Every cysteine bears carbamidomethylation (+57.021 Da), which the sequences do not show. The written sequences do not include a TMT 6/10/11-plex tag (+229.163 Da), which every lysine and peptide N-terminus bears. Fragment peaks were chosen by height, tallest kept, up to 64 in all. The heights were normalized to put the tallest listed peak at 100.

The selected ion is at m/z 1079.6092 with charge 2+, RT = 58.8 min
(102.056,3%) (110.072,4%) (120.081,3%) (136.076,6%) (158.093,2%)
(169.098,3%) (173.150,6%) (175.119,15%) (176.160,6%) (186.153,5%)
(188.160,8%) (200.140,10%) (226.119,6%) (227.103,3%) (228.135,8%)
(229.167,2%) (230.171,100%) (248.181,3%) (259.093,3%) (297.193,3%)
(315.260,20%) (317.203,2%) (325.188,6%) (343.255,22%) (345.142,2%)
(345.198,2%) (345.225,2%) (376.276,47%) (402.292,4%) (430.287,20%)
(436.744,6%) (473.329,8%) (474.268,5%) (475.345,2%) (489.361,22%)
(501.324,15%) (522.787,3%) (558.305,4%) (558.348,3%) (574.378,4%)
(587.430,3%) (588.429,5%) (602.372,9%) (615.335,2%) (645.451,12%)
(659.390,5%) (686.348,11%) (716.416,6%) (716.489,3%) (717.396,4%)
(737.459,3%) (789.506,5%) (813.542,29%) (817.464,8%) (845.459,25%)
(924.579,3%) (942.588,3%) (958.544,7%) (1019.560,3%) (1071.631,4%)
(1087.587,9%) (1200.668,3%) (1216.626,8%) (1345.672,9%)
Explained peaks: 102.056 imm E; 169.098 int PA; 226.119 int PAG; 227.103 int EP; 228.135 int AGV; 230.171 tag ion; 259.093 int EE; 315.260 a1; 325.188 int PAGV; 343.255 b1; 345.142 int TGGE; 376.276 y1; 402.292 a2; 430.287 b2; 473.329 a3; 489.361 y2; 501.324 b3; 574.378 a4; 588.429 y3; 602.372 b4; 645.451 y4; 659.390 b5; 716.416 b6; 716.489 y5; 813.542 y6; 817.464 a7; 845.459 b7; 924.579 y7-H2O; 942.588 y7; 958.544 b8; 1071.631 y8; 1087.587 b9; 1200.668 y9; 1216.626 b10; 1345.672 b11
Putative IDs:
#1 ISATGGEIEEEPAGVLK: secure, 99%
Mods: only the fixed ones | Cleavages seen: 16 of 16 | Source protein: Dysferlin (Dysf, Q9ESD7) | Location: 487-503 | Protein's organism: Mus musculus

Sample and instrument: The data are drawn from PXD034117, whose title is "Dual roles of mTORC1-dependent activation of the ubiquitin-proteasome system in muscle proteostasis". Sample species: Mus musculus. Recorded for this sample: material: skeletal muscle. The digestion used trypsin. Mass spectrometer: Q Exactive HF.